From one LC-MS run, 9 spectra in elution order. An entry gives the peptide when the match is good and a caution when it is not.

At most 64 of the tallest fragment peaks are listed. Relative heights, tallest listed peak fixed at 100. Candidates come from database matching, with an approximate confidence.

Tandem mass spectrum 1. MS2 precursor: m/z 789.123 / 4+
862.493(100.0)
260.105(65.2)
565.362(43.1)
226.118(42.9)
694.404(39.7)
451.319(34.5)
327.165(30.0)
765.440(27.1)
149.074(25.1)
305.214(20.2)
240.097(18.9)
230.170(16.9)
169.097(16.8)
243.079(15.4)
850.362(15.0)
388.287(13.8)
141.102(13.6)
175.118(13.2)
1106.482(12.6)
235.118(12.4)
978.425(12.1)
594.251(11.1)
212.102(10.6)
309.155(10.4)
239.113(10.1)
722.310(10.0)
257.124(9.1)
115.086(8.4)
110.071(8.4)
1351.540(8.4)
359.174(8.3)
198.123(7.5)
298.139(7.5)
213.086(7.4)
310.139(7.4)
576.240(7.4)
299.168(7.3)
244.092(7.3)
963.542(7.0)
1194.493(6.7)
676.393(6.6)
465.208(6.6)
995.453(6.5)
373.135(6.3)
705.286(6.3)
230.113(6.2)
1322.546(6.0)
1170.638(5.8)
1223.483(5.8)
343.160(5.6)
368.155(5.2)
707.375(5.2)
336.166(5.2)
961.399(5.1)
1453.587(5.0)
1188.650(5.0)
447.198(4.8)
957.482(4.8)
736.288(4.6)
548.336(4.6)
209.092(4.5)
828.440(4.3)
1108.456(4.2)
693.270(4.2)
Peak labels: 451.319 y1 +K(+304.21), 565.362 y2 +N, 694.404 y3 +E, 765.440 y4 +A, 862.493 y5 +P, 963.542 y6 +T, 1188.650 y8 +PQ, 260.105 b2 +MQ, 359.174 b3 +V, 1453.587 b12, 548.336 y2-NH3, 676.393 y3-H2O, 1170.638 y8-H2O, 243.079 b2-NH3, 141.102 int(PA-CO), 169.097 int(PA), 198.123 int(QP-CO), 212.102 int(QT-H2O), 226.118 int(QP), 230.113 int(QT), 235.118 int(PH), 239.113 int(HT), 244.092 int(DQ), 257.124 int(QQ), 298.139 int(PAE), 309.155 int(PQT-H2O), 327.165 int(PQT), 336.166 int(PHT), 343.160 int(QVD), 368.155 int(HTE), 373.135 int(DQE), 465.208 int(EPHT), 594.251 int(PHTEE), 722.310 int(PHTEEQ), 110.071 immonium H, 305.214 whole tag
Peptide candidates:
1) MQVDQEEPHTEEQQQQPQTPAENK(+304.21) (high, 90%)
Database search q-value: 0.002
Residues whose order the peaks leave open: M1-Q2, D4-E12, P17-Q18

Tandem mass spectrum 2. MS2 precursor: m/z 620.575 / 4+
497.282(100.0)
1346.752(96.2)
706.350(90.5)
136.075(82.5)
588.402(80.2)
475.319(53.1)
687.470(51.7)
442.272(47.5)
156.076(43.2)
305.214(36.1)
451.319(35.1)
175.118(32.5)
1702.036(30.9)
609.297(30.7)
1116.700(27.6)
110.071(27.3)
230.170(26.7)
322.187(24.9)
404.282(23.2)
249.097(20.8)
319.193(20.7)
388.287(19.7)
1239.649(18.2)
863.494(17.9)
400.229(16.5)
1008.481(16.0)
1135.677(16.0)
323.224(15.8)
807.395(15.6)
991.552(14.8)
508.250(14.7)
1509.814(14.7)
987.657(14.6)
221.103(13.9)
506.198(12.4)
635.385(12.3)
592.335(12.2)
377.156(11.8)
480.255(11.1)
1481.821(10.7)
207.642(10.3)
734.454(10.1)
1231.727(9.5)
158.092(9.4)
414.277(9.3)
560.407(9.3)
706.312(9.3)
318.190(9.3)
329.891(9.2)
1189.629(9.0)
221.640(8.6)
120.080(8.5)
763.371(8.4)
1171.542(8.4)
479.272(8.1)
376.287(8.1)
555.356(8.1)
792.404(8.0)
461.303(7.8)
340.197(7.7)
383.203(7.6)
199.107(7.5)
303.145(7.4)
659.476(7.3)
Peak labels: 175.118 y1 +R, 322.187 y2 +F, 508.250 y4 +GE, 609.297 y5 +T, 706.350 y6 +P, 807.395 y7 +T, 442.272 b1 +(+304.21)-H, 221.640 b1²⁺, 555.356 b2 +I, 987.657 b3 +K(+304.21), 329.891 b3³⁺, 1116.700 b4 +E, 1231.727 b5 +N(+0.98), 1346.752 b6 +D, 1509.814 b7 +Y, 158.092 y1-NH3, 414.277 a1, 1481.821 a7, 792.404 int(K(+304.21)EN(+0.98)D), 110.071 immonium H, 120.080 immonium F, 136.075 immonium Y, 305.214 whole tag
Peptide candidates:
1) (+304.21)-HIK(+304.21)EN(+0.98)DYYTPTGEFR (very high, 98%)
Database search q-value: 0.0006
Residues whose order the peaks leave open: G12-E13

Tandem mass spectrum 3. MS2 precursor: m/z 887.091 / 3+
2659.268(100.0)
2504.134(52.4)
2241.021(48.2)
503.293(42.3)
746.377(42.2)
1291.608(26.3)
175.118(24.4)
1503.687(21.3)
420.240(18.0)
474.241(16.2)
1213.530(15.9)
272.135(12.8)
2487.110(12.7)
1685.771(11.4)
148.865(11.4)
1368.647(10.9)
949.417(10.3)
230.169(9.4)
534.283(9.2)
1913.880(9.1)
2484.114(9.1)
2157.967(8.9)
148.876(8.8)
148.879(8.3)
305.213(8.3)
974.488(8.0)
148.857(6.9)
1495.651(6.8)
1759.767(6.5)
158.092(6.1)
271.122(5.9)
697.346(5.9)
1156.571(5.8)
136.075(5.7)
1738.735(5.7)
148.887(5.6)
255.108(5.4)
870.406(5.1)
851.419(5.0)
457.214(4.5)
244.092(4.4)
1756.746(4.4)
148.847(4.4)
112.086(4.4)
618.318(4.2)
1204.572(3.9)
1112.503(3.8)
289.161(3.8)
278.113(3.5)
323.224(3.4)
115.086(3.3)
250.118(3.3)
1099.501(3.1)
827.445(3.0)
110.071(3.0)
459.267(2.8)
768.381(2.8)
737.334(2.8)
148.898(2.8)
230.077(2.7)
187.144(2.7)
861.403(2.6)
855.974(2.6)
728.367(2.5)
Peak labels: 175.118 y1 +R, 289.161 y2 +N, 503.293 y4 +TI, 618.318 y5 +D, 746.377 y6 +Q, 861.403 y7 +D, 974.488 y8 +I, 1204.572 y10 +TE, 1291.608 y11 +S, 1503.687 y13 +PD, 420.240 b1 +(+304.21)-N(+0.98), 534.283 b2 +N, 697.346 b3 +Y, 768.381 b4 +A, 1156.571 b7 +TMR, 1368.647 b9 +PD, 1685.771 b12 +STE, 1913.880 b14 +ID, 158.092 y1-NH3, 272.135 y2-NH3, 728.367 y6-H2O, 851.419 b5-H2O, 244.092 int(DQ), 250.118 int(NY-CO), 278.113 int(NY), 112.086 immonium R-NH3, 136.075 immonium Y, 305.213 whole tag
Peptide candidates:
1) (+304.21)-N(+0.98)NYATMRPDSTEIDQDTINR (very high, 98%)
Residues whose order the peaks leave open: T5-R7, P8-D9, T11-E12, T17-I18

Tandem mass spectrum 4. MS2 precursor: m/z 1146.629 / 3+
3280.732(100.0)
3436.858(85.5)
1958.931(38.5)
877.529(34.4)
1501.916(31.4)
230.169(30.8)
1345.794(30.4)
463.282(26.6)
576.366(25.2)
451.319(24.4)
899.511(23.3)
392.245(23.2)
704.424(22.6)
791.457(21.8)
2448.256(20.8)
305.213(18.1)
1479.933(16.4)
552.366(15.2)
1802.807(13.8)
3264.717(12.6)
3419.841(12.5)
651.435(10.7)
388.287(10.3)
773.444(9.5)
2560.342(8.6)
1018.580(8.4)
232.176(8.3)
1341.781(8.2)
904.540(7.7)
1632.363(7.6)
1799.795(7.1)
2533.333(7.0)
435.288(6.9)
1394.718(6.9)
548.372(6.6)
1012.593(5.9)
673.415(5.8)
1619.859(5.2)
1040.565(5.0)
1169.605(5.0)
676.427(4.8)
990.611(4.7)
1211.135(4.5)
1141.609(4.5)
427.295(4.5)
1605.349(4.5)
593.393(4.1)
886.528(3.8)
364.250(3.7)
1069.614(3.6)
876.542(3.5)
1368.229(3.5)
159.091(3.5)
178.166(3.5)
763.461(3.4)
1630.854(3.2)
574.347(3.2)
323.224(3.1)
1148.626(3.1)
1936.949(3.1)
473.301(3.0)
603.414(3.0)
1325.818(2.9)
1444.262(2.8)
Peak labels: 451.319 y1 +K(+304.21), 552.366 y2 +T, 651.435 y3 +V, 877.529 y5 +PE, 990.611 y6 +L, 1479.933 y8 +GK(+304.21), 392.245 b1 +(+304.21)-S, 463.282 b2 +A, 576.366 b3 +L, 704.424 b4 +Q, 791.457 b5 +S, 904.540 b6 +I, 1018.580 b7 +N, 1169.605 b8 +E(+21.98), 1958.931 b15, 2448.256 b17 +GK(+304.21), 773.444 b5-H2O, 886.528 b6-H2O, 364.250 a1, 435.288 a2, 548.372 a3, 676.427 a4, 763.461 a5, 876.542 a6, 1141.609 a8, 603.414 int(GK(+304.21)L), 159.091 immonium W, 305.213 whole tag
Peptide candidates:
1) (+304.21)-SALQSINEWASQTTDGK(+304.21)LPEVTK(+304.21) + a sodium ion in place of a proton (+21.982 Da) (site open) (high, 90%)

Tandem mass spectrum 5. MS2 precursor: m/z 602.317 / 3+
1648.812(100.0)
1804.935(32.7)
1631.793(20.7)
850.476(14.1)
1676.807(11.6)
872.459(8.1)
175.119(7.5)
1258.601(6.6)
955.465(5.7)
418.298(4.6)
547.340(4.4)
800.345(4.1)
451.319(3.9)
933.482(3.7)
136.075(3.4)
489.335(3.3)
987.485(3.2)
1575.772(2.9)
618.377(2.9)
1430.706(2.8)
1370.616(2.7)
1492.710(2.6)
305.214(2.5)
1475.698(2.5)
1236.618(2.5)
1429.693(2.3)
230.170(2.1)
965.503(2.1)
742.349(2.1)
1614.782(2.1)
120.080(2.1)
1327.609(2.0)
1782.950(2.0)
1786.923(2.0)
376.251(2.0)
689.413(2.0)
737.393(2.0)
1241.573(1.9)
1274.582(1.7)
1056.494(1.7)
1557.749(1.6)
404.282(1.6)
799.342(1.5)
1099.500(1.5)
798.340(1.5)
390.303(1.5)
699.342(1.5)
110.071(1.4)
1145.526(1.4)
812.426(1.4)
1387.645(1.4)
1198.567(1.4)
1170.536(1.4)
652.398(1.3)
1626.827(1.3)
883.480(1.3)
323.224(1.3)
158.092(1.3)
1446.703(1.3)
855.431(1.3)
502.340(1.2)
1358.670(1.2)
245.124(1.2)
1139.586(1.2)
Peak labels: 175.119 y1 +R, 737.393 y6, 850.476 y7 +I, 987.485 y8 +D(+21.98), 1258.601 y11 +AAE, 1387.645 y12 +E, 418.298 b1 +(+304.21)-L, 547.340 b2 +E, 618.377 b3 +A, 689.413 b4 +A, 955.465 b6 +ED(+21.98), 1139.586 b8 +IA, 1430.706 b10 +YQ, 158.092 y1-NH3, 245.124 y2-NH3, 1099.500 y9-NH3, 1170.536 y10-NH3, 1241.573 y11-NH3, 1370.616 y12-NH3, 390.303 a1, 1804.935 precursor, 136.075 immonium Y, 305.214 whole tag
Peptide candidates:
1) (+304.21)-LEAAEDIAYQLSR with a sodium ion in place of a proton (+21.982 Da); the site is not settled (high, 90%)

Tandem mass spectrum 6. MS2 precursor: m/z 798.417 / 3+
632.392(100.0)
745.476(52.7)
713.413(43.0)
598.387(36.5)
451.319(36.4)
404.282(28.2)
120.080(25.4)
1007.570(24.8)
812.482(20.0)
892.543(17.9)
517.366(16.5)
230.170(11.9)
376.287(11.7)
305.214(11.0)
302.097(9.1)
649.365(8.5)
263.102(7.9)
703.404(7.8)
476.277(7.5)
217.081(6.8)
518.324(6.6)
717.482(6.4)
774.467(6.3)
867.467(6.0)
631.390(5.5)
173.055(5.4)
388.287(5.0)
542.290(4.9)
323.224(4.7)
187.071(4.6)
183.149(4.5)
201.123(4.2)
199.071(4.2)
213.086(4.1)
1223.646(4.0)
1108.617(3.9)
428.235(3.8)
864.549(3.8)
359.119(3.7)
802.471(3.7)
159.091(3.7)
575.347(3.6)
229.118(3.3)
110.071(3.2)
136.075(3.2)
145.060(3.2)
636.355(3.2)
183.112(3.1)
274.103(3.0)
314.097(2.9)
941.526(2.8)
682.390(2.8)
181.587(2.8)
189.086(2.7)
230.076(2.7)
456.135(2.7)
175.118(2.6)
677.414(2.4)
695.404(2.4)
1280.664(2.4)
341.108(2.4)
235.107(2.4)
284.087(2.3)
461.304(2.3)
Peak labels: 451.319 y1 +K(+304.21), 598.387 y2 +F, 713.413 y3 +D, 812.482 y4 +V, 941.526 y5 +E, 404.282 b1 +(+304.21)-V, 517.366 b2 +I, 632.392 b3 +D, 745.476 b4 +I, 892.543 b5 +F, 1007.570 b6 +D, 1108.617 b7 +T, 1223.646 b8 +D, 1280.664 b9 +G, 695.404 y3-H2O, 376.287 a1, 717.482 a4, 864.549 a5, 145.060 int(DG-CO), 173.055 int(DG), 187.071 int(GE), 189.086 int(DT-CO), 199.071 int(DT-H2O), 201.123 int(ID-CO), 217.081 int(DT), 229.118 int(ID), 230.076 int(GN(+0.98)G), 235.107 int(FD-CO), 263.102 int(FD), 274.103 int(TDG), 284.087 int(N(+0.98)GE-H2O), 302.097 int(N(+0.98)GE), 359.119 int(GN(+0.98)GE), 120.080 immonium F, 305.214 whole tag
Peptide candidates:
1) (+304.21)-VIDIFDTDGN(+0.98)GEVDFK(+304.21) (high, 95%)
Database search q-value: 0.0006
Residues whose order the peaks leave open: N10-G11

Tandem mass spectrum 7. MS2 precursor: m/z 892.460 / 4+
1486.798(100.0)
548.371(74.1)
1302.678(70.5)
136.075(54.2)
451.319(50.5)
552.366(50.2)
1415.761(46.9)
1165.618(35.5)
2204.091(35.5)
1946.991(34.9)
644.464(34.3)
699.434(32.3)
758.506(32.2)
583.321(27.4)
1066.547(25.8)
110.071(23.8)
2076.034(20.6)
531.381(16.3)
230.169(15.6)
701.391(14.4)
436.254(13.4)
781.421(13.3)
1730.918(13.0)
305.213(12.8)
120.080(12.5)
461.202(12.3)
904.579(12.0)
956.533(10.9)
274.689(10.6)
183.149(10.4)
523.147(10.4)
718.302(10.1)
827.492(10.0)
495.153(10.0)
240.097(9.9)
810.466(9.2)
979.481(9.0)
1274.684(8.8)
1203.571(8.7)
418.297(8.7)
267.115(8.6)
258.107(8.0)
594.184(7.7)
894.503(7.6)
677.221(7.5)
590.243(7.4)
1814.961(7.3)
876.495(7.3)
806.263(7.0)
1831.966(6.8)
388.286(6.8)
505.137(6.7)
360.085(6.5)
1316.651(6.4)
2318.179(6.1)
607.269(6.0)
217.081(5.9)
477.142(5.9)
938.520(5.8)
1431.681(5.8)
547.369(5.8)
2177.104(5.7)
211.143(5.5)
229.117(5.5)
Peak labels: 451.319 y1 +K(+304.21), 552.366 y2 +T, 699.434 y3 +F, 827.492 y4 +Q, 956.533 y5 +E, 436.254 b1 +(+304.21)-M, 583.321 b2 +F, 781.421 b4 +PT, 894.503 b5 +I, 1066.547 b7 +GD, 1165.618 b8 +V, 1302.678 b9 +H, 1415.761 b10 +L, 1486.798 b11 +A, 1730.918 b13 +PF, 1831.966 b14 +T, 1946.991 b15 +D, 2076.034 b16 +E, 2204.091 b17 +Q, 810.466 y4-NH3, 938.520 y5-H2O, 876.495 b5-H2O, 1274.684 a9, 217.081 int(TD), 240.097 int(EQ-H2O), 258.107 int(EQ), 461.202 int(PFTD), 590.243 int(PFTDE), 718.302 int(PFTDEQ), 110.071 immonium H, 120.080 immonium F, 136.075 immonium Y, 305.213 whole tag
Peptide candidates:
1) (+304.21)-MFPTIGDVHLAPFTDEQLYMEQFTK(+304.21) (very high, 99%)
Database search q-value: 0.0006
Termini: one end was not made by the enzyme
Residues whose order the peaks leave open: P3-T4, G6-D7, P12-F13, L18-M20

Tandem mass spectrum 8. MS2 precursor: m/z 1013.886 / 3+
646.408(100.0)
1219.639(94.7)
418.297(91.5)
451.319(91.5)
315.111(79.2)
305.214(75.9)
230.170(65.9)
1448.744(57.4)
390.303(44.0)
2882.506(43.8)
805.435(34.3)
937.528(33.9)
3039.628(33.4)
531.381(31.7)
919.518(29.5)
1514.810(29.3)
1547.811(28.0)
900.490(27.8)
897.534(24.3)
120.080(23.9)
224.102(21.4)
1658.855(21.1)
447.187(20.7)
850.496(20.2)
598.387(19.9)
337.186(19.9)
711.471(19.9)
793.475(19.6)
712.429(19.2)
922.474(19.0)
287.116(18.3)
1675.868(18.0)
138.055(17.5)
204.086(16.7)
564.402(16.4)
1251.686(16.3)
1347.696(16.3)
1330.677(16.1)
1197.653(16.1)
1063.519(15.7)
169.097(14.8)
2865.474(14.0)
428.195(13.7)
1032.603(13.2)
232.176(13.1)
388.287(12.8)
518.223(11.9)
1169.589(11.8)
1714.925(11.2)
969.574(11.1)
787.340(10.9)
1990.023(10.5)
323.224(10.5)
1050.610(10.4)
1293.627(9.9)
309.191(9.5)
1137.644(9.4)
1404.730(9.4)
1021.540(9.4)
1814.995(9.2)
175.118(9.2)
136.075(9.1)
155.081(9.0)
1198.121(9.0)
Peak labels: no ion series assigned
Peptide candidates: no confident match

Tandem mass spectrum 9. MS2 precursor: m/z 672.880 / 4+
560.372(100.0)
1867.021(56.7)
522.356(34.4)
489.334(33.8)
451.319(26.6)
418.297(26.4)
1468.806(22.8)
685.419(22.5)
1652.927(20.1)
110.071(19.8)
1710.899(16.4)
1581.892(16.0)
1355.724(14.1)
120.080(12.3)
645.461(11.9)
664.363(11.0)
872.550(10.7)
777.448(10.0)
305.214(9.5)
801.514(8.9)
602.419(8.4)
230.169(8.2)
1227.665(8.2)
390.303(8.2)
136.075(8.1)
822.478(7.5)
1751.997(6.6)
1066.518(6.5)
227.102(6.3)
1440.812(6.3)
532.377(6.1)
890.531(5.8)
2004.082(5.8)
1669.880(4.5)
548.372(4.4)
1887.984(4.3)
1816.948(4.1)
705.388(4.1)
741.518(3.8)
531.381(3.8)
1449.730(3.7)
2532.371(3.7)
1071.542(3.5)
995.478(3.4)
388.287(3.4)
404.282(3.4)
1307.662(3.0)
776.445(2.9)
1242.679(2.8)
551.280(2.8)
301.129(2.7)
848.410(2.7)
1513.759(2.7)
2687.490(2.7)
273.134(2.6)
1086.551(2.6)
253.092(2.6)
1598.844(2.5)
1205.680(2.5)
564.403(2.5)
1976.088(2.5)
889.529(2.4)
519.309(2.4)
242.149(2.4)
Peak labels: 451.319 y1 +K(+304.21), 522.356 y2 +A, 685.419 y3 +Y, 822.478 y4 +H, 1598.844 y11, 1669.880 y12 +A, 1816.948 y13 +F, 1887.984 y14 +A, 418.297 b1 +(+304.21)-I, 489.334 b2 +A, 560.372 b3 +A, 801.514 b5 +LQ, 872.550 b6 +A, 1227.665 b9 +FAD(+21.98), 1355.724 b10 +Q, 1468.806 b11 +L, 1581.892 b12 +I, 1652.927 b13 +A, 1751.997 b14 +V, 1867.021 b15 +D, 2004.082 b16 +H, 390.303 a1, 532.377 a3, 1440.812 a11, 1976.088 a16, 242.149 int(LQ), 253.092 int(DH), 273.134 int(HY-CO), 301.129 int(HY), 110.071 immonium H, 120.080 immonium F, 136.075 immonium Y, 305.214 whole tag
Peptide candidates:
1) (+304.21)-IAALQAFADQLIAVDHYAK(+304.21), carrying a sodium ion in place of a proton (+21.982 Da) at an undetermined site (high, 90%)

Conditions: Species of origin: Mus musculus. Sample conditions: material: chondrocytes; extract: total protein (unenriched); fraction: 11. Digestion of the proteins employed trypsin. Instrument used: Orbitrap Fusion Lumos.